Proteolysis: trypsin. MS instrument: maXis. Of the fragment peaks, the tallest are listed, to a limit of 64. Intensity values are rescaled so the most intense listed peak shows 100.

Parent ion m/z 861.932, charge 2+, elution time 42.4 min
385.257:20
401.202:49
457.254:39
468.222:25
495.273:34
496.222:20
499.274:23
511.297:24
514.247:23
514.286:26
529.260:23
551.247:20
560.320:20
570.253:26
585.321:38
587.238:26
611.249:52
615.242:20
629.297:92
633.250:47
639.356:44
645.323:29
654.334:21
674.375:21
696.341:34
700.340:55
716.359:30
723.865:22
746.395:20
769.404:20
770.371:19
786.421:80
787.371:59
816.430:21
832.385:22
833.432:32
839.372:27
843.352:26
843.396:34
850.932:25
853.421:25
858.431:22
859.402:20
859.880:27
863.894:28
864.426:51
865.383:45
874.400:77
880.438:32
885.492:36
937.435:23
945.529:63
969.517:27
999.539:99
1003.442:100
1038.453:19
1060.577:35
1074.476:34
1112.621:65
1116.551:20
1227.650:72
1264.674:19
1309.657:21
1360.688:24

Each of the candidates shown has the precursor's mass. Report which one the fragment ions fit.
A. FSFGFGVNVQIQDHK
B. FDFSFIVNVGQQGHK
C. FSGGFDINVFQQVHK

(C)

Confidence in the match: confident
Peak assignments: a5 (468.22); b5 (496.22); y4 (511.30); b6 (611.25); y5 (639.36); y12 2+ (716.36); y6-NH3 (769.40); y6 (786.42); precursor-NH3 2+ (853.42); y7 (885.49); b9 (937.44); y8 (999.54); y9 (1112.62); y10 (1227.65)